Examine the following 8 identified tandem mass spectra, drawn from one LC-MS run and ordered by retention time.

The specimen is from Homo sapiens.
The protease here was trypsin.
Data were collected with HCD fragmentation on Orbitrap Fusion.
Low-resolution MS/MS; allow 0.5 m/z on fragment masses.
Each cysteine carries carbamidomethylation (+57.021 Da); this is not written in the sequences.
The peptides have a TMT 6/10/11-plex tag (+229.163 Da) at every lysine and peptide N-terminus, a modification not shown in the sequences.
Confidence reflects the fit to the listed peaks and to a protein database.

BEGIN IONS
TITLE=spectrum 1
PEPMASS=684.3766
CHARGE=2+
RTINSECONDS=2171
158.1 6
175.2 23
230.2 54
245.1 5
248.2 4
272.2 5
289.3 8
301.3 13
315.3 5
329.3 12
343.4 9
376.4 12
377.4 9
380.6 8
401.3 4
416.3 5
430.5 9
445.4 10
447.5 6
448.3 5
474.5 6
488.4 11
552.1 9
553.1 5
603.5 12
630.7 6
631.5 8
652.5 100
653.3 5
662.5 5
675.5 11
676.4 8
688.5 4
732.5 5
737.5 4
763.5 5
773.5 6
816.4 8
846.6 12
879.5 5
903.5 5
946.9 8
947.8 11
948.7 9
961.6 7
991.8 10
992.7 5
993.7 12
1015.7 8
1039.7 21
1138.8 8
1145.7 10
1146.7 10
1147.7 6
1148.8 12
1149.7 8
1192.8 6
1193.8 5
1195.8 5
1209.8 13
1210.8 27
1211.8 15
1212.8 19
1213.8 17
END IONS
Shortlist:
1. VSSQTNFLSR (99%)
Peak labels: 175.2 = y1+, 737.5 = y6+, 1039.7 = y9+, 329.3 = b1+, 416.3 = b2+, 631.5 = b4+, 732.5 = b5+, 846.6 = b6+, 993.7 = b7+, 301.3 = a1+, 603.5 = a4+, 675.5 = prec-H2O++

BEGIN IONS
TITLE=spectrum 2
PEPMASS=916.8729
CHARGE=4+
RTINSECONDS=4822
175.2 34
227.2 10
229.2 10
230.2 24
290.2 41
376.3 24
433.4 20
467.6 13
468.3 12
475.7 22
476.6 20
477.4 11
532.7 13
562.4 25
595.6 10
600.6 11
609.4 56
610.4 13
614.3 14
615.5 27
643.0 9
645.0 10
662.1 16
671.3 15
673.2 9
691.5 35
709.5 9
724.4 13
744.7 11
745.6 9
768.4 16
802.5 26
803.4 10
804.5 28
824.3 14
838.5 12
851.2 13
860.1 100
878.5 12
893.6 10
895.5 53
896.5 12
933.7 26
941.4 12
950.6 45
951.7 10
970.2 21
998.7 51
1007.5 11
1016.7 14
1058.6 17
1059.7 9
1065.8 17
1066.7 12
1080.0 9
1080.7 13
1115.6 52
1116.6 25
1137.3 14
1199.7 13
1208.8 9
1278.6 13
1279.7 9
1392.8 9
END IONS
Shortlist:
1. RGGDGYDGGYGGFDDYGGYNNYGYGNDGFDDR (99%)
Peak labels: 175.2 = y1+, 290.2 = y2+, 609.4 = y5+, 724.4 = y6+, 838.5 = y7+, 895.5 = y8+, 1058.6 = y9+, 1115.6 = y10+, 1278.6 = y11+, 1392.8 = y12+, 615.5 = b4+, 950.6 = b7+, 1007.5 = b8+, 614.3 = b10++, 643.0 = b11++, 802.5 = b14++, 860.1 = b15++, 941.4 = b16++, 970.2 = b17++, 998.7 = b18++, 1137.3 = b20++, 878.5 = y8-NH3+, 1199.7 = a10+, 1080.0 = b19++ or y19-H2O++, 610.4 = y5+ 13C, 896.5 = y8+ 13C, 951.7 = b7+ 13C, 1059.7 = y9+ 13C, 1116.6 = y10+ 13C, 1279.7 = y11+ 13C

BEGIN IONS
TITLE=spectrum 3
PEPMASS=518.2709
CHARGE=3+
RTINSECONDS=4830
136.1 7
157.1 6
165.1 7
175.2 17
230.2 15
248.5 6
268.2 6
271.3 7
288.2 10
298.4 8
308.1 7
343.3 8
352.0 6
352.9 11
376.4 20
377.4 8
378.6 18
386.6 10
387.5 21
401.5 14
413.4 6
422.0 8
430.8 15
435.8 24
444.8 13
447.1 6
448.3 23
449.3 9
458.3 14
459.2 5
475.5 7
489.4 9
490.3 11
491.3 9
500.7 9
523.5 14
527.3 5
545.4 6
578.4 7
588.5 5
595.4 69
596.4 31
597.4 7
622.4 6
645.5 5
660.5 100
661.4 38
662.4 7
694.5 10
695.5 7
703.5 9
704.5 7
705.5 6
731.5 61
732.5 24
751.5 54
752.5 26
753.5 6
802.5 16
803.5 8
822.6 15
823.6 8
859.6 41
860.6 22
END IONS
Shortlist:
1. LDSDAAGVFCIR (99%)
Peak labels: 175.2 = y1+, 288.2 = y2+, 448.3 = y3+, 595.4 = y4+, 298.4 = y4++, 694.5 = y5+, 751.5 = y6+, 376.4 = y6++, 822.6 = y7+, 343.3 = b1+, 458.3 = b2+, 545.4 = b3+, 660.5 = b4+, 731.5 = b5+, 802.5 = b6+, 859.6 = b7+, 271.3 = y2-NH3+, 578.4 = y4-NH3+, 527.3 = b3-H2O+, 703.5 = a5+, 449.3 = y3+ 13C, 459.2 = b2+ 13C, 596.4 = y4+ 13C, 661.4 = b4+ 13C, 732.5 = b5+ 13C, 752.5 = y6+ 13C, 803.5 = b6+ 13C, 823.6 = y7+ 13C, 860.6 = b7+ 13C

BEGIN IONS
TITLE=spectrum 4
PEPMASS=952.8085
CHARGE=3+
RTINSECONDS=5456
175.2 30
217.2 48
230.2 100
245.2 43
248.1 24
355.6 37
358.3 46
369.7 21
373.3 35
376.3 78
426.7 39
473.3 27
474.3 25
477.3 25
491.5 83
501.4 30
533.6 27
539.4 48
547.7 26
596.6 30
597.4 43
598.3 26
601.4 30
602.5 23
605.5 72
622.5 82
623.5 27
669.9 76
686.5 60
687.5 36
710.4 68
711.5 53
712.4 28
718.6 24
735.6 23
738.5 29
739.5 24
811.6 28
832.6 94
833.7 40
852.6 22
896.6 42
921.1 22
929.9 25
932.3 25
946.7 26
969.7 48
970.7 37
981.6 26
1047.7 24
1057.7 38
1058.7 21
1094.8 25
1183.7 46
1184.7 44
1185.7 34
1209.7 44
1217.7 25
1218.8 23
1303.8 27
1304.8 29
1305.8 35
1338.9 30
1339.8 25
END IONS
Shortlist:
1. QWGHNELDEPFYTNPIM(+15.99)YK (99%)
Peak labels: 376.3 = y1+, 539.4 = y2+, 686.5 = y3+, 896.6 = y5+, 358.3 = b1+, 601.4 = b3+, 738.5 = b4+, 369.7 = b4++, 852.6 = b5+, 981.6 = b6+, 491.5 = b6++, 1209.7 = b8+, 605.5 = b8++, 669.9 = b9++, 718.6 = b10++

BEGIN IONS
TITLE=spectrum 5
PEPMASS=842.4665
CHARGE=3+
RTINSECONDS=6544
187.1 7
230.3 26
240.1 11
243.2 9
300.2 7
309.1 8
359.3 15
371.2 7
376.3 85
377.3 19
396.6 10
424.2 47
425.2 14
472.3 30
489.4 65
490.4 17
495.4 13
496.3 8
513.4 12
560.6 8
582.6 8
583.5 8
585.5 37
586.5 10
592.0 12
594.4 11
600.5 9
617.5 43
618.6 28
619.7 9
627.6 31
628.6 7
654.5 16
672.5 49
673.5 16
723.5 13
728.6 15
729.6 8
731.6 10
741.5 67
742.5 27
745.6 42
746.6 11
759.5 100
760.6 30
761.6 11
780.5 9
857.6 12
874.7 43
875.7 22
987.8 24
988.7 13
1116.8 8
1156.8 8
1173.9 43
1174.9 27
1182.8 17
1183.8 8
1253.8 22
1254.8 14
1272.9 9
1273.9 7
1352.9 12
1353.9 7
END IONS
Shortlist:
1. EILSSPPNDAVGELEQQLK (99%)
Peak labels: 376.3 = y1+, 489.4 = y2+, 617.5 = y3+, 309.1 = y3++, 745.6 = y4+, 874.7 = y5+, 987.8 = y6+, 1116.8 = y7+, 1173.9 = y8+, 1272.9 = y9+, 359.3 = b1+, 472.3 = b2+, 585.5 = b3+, 759.5 = b5+, 1182.8 = b9+, 592.0 = b9++, 1253.8 = b10+, 627.6 = b10++, 1352.9 = b11+, 600.5 = y3-NH3+, 728.6 = y4-NH3+, 857.6 = y5-NH3+, 1156.8 = y8-NH3+, 654.5 = b4-H2O+, 741.5 = b5-H2O+, 731.6 = a5+, 672.5 = b4+ or y10++, 377.3 = y1+ 13C, 490.4 = y2+ 13C, 586.5 = b3+ 13C, 729.6 = y4-NH3+ 13C, 742.5 = b5-H2O+ 13C, 746.6 = y4+ 13C, 760.6 = b5+ 13C, 875.7 = y5+ 13C, 988.7 = y6+ 13C, 1174.9 = y8+ 13C, 1183.8 = b9+ 13C, 1254.8 = b10+ 13C, 1273.9 = y9+ 13C, 1353.9 = b11+ 13C

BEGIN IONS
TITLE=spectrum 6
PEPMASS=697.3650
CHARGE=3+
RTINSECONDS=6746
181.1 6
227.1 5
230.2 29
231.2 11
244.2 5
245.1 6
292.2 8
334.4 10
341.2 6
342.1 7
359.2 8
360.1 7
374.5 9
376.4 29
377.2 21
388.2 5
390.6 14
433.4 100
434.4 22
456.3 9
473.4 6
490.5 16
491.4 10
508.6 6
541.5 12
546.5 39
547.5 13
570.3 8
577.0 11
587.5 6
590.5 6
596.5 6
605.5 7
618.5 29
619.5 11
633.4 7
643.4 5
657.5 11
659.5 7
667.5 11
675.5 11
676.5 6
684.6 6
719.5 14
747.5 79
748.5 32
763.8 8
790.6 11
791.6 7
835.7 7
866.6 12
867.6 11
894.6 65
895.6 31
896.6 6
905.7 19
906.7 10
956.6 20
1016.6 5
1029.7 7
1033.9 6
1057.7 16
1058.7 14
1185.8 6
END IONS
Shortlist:
1. FLQEFYQDDELGK (99%)
Peak labels: 376.4 = y1+, 433.4 = y2+, 546.5 = y3+, 675.5 = y4+, 790.6 = y5+, 905.7 = y6+, 490.5 = b2+, 618.5 = b3+, 747.5 = b4+, 374.5 = b4++, 894.6 = b5+, 1057.7 = b6+, 1185.8 = b7+, 657.5 = y4-H2O+, 1016.6 = y7-NH3+, 719.5 = a4+, 866.6 = a5+, 434.4 = y2+ 13C, 547.5 = y3+ 13C, 619.5 = b3+ 13C, 676.5 = y4+ 13C, 748.5 = b4+ 13C, 791.6 = y5+ 13C, 895.6 = b5+ 13C, 906.7 = y6+ 13C, 1058.7 = b6+ 13C

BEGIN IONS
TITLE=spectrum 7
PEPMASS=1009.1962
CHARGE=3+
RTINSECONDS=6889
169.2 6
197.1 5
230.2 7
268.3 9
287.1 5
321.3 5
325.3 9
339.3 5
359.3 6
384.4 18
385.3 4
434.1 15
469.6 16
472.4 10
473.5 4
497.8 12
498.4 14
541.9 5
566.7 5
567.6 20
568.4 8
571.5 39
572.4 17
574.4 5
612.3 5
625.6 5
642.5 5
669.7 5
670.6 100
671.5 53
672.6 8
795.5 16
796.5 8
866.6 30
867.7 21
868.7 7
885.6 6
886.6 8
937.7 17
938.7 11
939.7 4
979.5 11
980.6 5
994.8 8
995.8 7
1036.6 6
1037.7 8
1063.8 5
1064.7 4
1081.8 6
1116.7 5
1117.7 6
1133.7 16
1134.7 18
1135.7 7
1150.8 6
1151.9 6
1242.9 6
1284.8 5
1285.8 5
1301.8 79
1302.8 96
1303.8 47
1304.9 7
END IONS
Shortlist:
1. ELVVPVAGSCVVDAVPAPGPSPSLYCR (99%)
Peak labels: 498.4 = y3+, 795.5 = y6+, 979.5 = y8+, 1036.6 = y9+, 1133.7 = y10+, 567.6 = y10++, 1301.8 = y12+, 359.3 = b1+, 472.4 = b2+, 571.5 = b3+, 670.6 = b4+, 384.4 = b5++, 866.6 = b6+, 434.1 = b6++, 937.7 = b7+, 469.6 = b7++, 994.8 = b8+, 497.8 = b8++, 1081.8 = b9+, 1284.8 = y12-NH3+, 473.5 = b2+ 13C, 572.4 = b3+ 13C, 671.5 = b4+ 13C, 796.5 = y6+ 13C, 867.7 = b6+ 13C, 938.7 = b7+ 13C, 980.6 = y8+ 13C

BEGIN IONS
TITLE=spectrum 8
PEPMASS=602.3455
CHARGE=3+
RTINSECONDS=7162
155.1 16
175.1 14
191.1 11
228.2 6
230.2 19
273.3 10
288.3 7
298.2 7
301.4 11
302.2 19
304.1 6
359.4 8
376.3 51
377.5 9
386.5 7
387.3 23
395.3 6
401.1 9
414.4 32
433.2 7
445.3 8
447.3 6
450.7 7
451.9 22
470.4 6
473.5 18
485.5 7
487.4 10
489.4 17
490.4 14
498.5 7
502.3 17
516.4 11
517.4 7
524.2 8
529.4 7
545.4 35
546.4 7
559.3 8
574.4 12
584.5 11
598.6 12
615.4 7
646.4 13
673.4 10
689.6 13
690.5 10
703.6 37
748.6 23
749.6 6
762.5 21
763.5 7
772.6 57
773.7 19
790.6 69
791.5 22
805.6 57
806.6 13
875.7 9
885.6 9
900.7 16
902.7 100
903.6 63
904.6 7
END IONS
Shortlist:
1. ALMTGSLPGFVDVIR (99%)
Peak labels: 175.1 = y1+, 288.3 = y2+, 387.3 = y3+, 502.3 = y4+, 748.6 = y6+, 805.6 = y7+, 902.7 = y8+, 451.9 = y8++, 414.4 = b2+, 545.4 = b3+, 646.4 = b4+, 703.6 = b5+, 790.6 = b6+, 529.4 = b9++, 584.5 = y5-NH3+, 772.6 = b6-H2O+, 273.3 = a1+, 386.5 = a2+, 762.5 = a6+, 301.4 = b1+ or y5++, 885.6 = b7-H2O+ or y8-NH3+, 546.4 = b3+ 13C, 749.6 = y6+ 13C, 773.7 = b6-H2O+ 13C, 791.5 = b6+ 13C, 806.6 = y7+ 13C